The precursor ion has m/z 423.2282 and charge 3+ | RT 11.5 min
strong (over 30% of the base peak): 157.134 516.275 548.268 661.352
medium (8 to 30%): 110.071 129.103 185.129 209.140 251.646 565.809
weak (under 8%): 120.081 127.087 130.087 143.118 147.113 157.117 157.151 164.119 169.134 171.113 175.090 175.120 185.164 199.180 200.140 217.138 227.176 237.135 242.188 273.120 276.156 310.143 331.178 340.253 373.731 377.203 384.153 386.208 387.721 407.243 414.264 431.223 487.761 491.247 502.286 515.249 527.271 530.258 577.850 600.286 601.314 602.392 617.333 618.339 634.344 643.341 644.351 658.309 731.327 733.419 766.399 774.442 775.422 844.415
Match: HVGIIMDGNRR
Estimated probability: 0.99
Modified residues: none | Monoisotopic mass: 1266.6615 Da | Mass error: +1.0 ppm | Matched intensity: 27% | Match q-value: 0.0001 | Source protein: Tritrans,polycis-undecaprenyl-diphosphate synthase (geranylgeranyl-diphosphate specific) (uppS, Q6LXK5) | Species: Methanococcus maripaludis
Fragment assignments: H immonium (110.071); y1 (175.120); a2 (209.140); b2 (237.135); y4++ (251.646); b4 (407.243); y7++ (431.223); y8++ (487.761); y4 (502.286); y9++ (516.275); y10++ (565.809); y5-NH3 (600.286); precursor++ (634.344); y6-NH3 (731.327); b7 (766.399); y7-NH3 (844.415)

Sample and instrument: The study covers Nitratidesulfovibrio vulgaris str. Hildenborough and Methanococcus maripaludis S2. Recorded for this sample: treatment: monoculture; material: whole cells; medium: CCMA medium, anaerobic, 37 °C; time: stationary phase. The digestion used trypsin. Acquired on Orbitrap Exploris 480 with HCD.